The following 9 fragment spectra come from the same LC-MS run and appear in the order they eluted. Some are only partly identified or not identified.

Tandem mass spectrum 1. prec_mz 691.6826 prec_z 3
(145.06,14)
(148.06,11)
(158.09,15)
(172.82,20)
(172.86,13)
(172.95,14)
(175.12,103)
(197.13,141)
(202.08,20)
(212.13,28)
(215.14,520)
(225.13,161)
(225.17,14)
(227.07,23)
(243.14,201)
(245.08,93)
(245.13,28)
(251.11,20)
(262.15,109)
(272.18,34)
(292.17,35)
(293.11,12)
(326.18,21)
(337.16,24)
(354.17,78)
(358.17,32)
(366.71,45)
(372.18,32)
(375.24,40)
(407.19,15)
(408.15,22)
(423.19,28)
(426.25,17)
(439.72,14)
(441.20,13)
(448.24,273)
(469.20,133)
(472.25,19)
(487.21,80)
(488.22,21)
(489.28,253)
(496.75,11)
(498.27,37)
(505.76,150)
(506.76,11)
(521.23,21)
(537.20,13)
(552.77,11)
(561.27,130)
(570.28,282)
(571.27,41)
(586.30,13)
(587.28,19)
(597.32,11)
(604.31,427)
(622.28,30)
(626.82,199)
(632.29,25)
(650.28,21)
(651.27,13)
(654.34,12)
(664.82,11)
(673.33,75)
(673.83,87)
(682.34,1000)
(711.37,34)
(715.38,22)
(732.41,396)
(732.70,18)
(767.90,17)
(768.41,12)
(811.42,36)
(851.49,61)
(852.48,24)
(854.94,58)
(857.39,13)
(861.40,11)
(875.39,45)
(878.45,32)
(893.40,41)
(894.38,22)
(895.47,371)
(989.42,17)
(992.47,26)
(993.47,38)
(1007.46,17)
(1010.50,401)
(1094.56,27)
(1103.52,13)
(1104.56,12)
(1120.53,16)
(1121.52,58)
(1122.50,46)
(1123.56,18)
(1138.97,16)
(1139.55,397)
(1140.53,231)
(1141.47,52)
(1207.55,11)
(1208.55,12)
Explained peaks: 175.12: y1+ +R, 272.18: y2+ +P, 498.27: y4+ +PE, 1094.56: y9+, 597.32: y10++ +V, 654.34: y11++ +N, 711.37: y12++ +N, 811.42: y14++ +SI, 854.94: y15++ +S, 145.06: b2+ +SG, 202.08: b3+ +G, 158.09: y1-NH3+
Potential peptides:
#1 SGGYSSINNVQDPQKPEPR (90%)
Molecular formula: C87H137N27O32; Intensity explained: 5%; Observed mass: 2072.026 Da; Cleavage: one end was not made by the enzyme

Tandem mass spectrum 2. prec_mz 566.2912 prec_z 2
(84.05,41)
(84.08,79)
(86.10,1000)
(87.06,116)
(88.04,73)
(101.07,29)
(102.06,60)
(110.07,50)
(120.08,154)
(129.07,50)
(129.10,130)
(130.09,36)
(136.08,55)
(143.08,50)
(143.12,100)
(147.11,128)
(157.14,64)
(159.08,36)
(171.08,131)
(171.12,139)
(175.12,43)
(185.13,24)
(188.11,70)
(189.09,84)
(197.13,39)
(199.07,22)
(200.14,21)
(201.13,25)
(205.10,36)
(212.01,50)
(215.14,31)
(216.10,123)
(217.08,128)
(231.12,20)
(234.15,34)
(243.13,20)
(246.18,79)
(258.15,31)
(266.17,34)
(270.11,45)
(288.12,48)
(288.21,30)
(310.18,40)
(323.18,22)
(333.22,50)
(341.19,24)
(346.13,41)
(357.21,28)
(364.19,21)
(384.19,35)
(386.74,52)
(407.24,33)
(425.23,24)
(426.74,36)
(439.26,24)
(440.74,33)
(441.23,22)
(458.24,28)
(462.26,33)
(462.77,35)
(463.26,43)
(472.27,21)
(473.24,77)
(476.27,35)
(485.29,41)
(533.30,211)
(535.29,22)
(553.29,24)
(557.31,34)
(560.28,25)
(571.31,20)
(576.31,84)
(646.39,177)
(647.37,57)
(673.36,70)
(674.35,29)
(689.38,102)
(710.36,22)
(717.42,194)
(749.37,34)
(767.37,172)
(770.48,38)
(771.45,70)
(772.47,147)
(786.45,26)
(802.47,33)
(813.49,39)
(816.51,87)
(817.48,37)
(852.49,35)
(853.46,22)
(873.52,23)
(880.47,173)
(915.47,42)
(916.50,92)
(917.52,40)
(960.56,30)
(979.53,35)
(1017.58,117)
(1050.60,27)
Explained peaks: 147.11: y1+ +K, 310.18: y2+ +Y, 473.24: y3+ +Y, 673.36: y5+ +TV, 786.45: y6+ +I, 915.47: y7+ +E, 458.24: y7++, 217.08: b2+ +TD, 346.13: b3+ +E, 129.10: y1-H2O+, 130.09: y1-NH3+, 199.07: b2-H2O+, 189.09: a2+, 84.05: imm E-H2O, 84.08: imm K-NH3, 86.10: imm L/I, 88.04: imm D, 102.06: imm E, 136.08: imm Y
Potential peptides:
#1 TDEITVYYK (70%)
Observed mass: 1130.568 Da

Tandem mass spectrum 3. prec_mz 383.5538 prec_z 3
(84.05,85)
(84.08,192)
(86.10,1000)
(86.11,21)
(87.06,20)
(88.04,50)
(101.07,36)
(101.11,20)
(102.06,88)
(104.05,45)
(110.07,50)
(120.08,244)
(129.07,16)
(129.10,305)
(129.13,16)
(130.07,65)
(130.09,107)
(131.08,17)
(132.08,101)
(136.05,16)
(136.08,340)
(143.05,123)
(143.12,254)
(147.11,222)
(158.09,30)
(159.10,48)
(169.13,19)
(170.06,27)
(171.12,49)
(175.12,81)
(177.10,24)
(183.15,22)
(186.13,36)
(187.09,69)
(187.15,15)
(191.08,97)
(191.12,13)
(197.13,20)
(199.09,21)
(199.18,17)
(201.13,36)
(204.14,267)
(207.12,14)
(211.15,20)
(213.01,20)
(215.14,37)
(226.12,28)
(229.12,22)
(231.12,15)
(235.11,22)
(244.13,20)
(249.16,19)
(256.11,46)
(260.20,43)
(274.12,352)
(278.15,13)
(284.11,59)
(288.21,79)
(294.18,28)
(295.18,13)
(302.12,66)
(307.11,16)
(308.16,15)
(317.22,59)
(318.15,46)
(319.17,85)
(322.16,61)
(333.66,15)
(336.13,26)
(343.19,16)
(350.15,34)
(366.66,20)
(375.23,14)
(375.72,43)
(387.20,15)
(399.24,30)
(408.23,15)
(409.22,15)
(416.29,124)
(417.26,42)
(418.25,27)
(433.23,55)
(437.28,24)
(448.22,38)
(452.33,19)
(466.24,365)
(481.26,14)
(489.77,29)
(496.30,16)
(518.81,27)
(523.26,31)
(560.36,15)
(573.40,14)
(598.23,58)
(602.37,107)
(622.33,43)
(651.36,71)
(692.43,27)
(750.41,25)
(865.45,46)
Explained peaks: 147.11: y1+ +K, 294.18: y2+ +F, 408.23: y3+ +N, 523.26: y4+ +D, 622.33: y5+ +V, 750.41: y6+ +K, 375.72: y6++, 865.45: y7+ +D, 433.23: y7++, 489.77: y8++ +I, 171.12: b2+ +GL, 129.10: y1-H2O+, 130.09: y1-NH3+, 481.26: y8-NH3++, 143.12: a2+, 84.08: imm K-NH3, 86.10: imm L/I, 87.06: imm N, 88.04: imm D, 101.11: imm K, 120.08: imm F
Potential peptides:
#1 GLIDKVDNFK (99%)
Molecular formula: C52H85N13O16; Intensity explained: 40%; Observed mass: 1147.640 Da; Cleavage: one end was not made by the enzyme

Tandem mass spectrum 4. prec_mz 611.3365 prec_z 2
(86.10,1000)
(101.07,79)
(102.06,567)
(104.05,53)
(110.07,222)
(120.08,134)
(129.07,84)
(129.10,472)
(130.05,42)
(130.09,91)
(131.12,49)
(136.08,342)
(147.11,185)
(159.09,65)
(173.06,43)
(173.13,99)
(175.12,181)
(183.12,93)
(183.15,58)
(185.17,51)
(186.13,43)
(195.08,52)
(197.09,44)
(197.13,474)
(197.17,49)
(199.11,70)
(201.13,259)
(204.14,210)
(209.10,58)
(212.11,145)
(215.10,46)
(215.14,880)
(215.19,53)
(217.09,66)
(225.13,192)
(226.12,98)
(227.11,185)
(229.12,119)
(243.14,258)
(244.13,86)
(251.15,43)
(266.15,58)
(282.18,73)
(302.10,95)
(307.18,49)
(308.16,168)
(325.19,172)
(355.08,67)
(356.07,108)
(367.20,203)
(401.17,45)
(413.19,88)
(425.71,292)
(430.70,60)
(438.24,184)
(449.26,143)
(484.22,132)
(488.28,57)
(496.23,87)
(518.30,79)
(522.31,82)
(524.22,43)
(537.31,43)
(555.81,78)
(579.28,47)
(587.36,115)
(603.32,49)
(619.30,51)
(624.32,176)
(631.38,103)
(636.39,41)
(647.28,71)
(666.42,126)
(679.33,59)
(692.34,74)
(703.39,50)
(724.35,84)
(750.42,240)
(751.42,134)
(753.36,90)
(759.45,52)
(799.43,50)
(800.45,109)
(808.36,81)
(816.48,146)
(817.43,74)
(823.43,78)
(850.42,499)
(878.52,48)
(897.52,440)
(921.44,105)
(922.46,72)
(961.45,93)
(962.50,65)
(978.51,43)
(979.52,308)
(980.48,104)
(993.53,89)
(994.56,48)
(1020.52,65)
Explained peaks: 175.12: y1+ +R, 488.28: y4+ +EIA, 587.36: y5+ +V, 750.42: y6+ +Y, 878.52: y7+ +K, 993.53: y8+ +D, 229.12: b2+ +DL, 367.20: y6-NH3++, 201.13: a2+, 86.10: imm L/I, 102.06: imm E, 136.08: imm Y
Potential peptides:
#1 DLDKYVEIAR (80%)
Observed mass: 1220.658 Da

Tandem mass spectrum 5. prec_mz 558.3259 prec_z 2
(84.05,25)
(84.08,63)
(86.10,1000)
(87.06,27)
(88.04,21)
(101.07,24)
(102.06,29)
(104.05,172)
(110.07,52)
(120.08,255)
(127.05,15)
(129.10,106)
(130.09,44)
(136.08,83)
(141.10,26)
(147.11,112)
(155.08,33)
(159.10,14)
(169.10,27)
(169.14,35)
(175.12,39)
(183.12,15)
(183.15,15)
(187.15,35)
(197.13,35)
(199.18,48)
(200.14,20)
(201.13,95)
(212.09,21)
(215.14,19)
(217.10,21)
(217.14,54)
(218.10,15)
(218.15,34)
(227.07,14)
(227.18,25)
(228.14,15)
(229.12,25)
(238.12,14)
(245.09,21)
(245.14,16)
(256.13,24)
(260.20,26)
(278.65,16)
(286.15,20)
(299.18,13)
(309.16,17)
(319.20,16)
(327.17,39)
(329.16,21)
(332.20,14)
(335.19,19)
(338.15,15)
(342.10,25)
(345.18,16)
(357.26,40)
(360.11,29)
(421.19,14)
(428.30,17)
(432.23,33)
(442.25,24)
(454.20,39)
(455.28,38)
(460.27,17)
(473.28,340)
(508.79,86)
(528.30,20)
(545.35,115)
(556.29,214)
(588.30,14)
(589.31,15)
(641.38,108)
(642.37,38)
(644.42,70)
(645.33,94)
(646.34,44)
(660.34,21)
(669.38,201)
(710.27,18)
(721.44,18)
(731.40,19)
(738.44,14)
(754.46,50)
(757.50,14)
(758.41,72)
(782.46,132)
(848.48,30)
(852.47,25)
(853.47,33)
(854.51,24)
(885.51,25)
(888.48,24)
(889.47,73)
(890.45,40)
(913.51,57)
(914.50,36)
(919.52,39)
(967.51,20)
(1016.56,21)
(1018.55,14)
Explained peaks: 147.11: y1+ +K, 260.20: y2+ +L, 357.26: y3+ +P, 428.30: y4+ +A, 848.48: y7+ +C[+57.0215]FL, 919.52: y8+ +A, 460.27: y8++, 1016.56: y9+ +P, 508.79: y9++, 197.13: b2+ +VP, 129.10: y1-H2O+, 130.09: y1-NH3+, 169.14: a2+, 332.20: int(FLA), 421.19: int(C[+57.0215]FL), 84.08: imm K-NH3, 86.10: imm L/I, 120.08: imm F
Potential peptides:
#1 VPAC[+57.0215]FLAPLK (60%)
Observed mass: 1114.637 Da

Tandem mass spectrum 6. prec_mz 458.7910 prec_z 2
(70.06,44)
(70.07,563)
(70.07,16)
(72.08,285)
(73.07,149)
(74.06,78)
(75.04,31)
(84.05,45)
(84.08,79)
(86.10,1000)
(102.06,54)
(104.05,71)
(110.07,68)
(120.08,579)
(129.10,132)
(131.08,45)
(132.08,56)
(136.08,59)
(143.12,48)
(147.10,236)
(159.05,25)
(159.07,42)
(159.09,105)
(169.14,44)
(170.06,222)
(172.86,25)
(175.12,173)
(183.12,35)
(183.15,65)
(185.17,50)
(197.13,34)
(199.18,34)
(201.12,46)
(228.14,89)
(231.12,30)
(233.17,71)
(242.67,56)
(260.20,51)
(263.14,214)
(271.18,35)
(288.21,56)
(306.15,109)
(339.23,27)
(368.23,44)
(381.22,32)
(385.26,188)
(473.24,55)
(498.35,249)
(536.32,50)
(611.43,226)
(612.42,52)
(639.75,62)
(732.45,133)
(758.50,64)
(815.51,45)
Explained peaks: 175.12: y1+ +R, 288.21: y2+ +I, 385.26: y3+ +P, 498.35: y4+ +L, 611.43: y5+ +I, 758.50: y6+ +F, 815.51: y7+ +G, 159.07: b2+ +TG, 306.15: b3+ +F, 271.18: y2-NH3+, 368.23: y3-NH3+, 74.06: a1+, 131.08: a2+, 70.07: imm P, 86.10: imm L/I, 120.08: imm F
Potential peptides:
#1 TGFILPIR (99%)
Molecular formula: C44H73N11O10; Intensity explained: 54%; Observed mass: 915.567 Da; Cleavage: one end was not made by the enzyme

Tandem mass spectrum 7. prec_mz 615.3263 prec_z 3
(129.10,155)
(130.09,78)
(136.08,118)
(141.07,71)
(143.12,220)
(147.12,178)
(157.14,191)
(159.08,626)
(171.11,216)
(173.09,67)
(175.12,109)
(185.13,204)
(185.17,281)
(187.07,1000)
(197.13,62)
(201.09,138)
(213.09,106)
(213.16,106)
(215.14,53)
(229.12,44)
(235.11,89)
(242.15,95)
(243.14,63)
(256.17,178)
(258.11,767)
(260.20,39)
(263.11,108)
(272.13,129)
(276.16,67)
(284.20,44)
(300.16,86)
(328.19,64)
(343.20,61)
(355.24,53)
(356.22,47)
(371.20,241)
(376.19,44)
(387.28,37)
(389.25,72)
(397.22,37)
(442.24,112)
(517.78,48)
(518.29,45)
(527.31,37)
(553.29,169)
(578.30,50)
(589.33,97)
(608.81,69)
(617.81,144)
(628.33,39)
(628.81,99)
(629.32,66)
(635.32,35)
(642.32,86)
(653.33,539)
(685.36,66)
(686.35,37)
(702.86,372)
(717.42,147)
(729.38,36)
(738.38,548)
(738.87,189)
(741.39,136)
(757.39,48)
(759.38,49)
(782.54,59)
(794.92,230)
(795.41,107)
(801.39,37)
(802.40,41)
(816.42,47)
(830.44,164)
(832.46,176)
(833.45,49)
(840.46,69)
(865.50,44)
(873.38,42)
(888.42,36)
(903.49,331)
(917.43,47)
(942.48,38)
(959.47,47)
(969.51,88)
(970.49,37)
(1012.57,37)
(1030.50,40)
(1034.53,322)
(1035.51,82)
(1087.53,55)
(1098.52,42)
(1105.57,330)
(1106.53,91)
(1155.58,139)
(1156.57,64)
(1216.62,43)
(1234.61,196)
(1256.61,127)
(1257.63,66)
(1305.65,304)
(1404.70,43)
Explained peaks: 175.12: y1+ +R, 642.32: y5+, 741.39: y6+ +V, 371.20: y6++, 840.46: y7+ +V, 969.51: y8+ +E, 1155.58: y10+ +GE, 578.30: y10++, 1256.61: y11+ +T, 628.81: y11++, 685.36: y12++ +L, 213.16: b2+ +LV, 328.19: y3-NH3+, 185.17: a2+
Potential peptides:
#1 LVDFLTGEEVVC[+57.0215]HVAR (90%)
Molecular formula: C81H130N22O25S; Intensity explained: 13%; Observed mass: 1842.957 Da; Cleavage: one end was not made by the enzyme

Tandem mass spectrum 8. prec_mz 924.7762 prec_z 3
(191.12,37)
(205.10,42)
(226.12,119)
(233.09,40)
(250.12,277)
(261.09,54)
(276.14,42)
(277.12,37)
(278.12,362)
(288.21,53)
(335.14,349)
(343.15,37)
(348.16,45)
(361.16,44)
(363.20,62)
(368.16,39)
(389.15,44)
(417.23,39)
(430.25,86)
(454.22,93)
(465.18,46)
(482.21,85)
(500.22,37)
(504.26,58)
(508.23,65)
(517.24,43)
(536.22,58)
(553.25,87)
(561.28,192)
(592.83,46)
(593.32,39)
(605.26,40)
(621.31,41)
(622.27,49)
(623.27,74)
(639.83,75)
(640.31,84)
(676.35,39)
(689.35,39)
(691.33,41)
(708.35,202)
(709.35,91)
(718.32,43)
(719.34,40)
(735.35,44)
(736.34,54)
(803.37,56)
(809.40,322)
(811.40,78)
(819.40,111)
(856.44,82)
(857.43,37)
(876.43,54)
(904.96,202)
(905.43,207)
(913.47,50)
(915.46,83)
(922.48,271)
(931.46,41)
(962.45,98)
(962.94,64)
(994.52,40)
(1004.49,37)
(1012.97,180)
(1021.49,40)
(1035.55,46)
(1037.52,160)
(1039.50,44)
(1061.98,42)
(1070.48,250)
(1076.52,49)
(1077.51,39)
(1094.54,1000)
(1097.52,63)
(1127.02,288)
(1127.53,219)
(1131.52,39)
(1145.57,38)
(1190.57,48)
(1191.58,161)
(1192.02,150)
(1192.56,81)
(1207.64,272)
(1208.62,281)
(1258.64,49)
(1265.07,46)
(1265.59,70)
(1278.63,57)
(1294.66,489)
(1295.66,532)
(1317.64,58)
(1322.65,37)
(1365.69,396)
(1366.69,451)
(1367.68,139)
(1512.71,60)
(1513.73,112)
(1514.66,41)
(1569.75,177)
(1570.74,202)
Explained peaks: 288.21: y2+ +LR, 922.48: y7+, 1035.55: y8+ +I, 1278.63: y10+ +QD, 639.83: y10++, 819.40: y13++ +PFD, 876.43: y14++ +N, 962.45: y16++ +DG, 1012.97: y17++ +T, 1070.48: y18++ +D, 1127.02: y19++ +L, 1265.07: y21++ +FE, 905.43: y7-NH3+, 1061.98: y18-NH3++, 226.12: b3-H2O+
Potential peptides:
#1 ATAFELDTDGNPFDQDIYGREELR (90%)
Molecular formula: C120H178N32O44; Intensity explained: 16%; Observed mass: 2771.307 Da; Cleavage: one end was not made by the enzyme

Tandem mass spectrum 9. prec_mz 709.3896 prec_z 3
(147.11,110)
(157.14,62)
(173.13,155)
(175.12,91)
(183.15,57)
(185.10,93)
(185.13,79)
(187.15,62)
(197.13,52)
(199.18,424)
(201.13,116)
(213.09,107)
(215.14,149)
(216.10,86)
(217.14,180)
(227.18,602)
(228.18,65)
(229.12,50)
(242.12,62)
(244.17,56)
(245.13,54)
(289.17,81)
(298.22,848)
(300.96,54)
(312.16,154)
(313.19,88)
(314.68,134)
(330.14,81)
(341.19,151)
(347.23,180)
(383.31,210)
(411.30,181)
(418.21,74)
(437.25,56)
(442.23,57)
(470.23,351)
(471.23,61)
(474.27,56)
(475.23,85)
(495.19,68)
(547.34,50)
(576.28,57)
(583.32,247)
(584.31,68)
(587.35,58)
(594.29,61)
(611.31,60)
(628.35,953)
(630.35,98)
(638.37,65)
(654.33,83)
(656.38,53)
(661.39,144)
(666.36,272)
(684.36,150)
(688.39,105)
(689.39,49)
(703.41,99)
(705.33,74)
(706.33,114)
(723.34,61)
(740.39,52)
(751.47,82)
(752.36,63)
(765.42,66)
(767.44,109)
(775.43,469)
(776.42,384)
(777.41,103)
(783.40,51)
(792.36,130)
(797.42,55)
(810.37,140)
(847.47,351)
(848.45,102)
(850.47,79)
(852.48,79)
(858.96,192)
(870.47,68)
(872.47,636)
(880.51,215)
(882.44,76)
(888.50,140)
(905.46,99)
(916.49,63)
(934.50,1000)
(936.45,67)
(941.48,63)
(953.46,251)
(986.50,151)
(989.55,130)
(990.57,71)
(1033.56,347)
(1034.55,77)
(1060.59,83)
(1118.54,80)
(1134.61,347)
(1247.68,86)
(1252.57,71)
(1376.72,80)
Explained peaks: 175.12: y1+ +R, 474.27: y4+ +EAV, 587.35: y5+ +L, 688.39: y6+ +T, 775.43: y7+ +S, 888.50: y8+ +I, 989.55: y9+ +T, 1060.59: y10+ +A, 201.13: b2+ +VT, 437.25: b4+ +HV, 953.46: b9+, 229.12: y4-NH3++, 882.44: b17-H2O++, 173.13: a2+
Potential peptides:
#1 VTHVSDWGALATISTLEAVR (90%)
Molecular formula: C94H152N26O30; Intensity explained: 12%; Observed mass: 2125.147 Da; Cleavage: one end was not made by the enzyme

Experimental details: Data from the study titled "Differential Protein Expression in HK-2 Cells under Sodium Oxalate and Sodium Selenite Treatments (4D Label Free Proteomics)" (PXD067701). Sample origin: Homo sapiens. The sample: strain: HK-2; material: cells. Protein cleavage by trypsin. Setup: Q Exactive, HCD.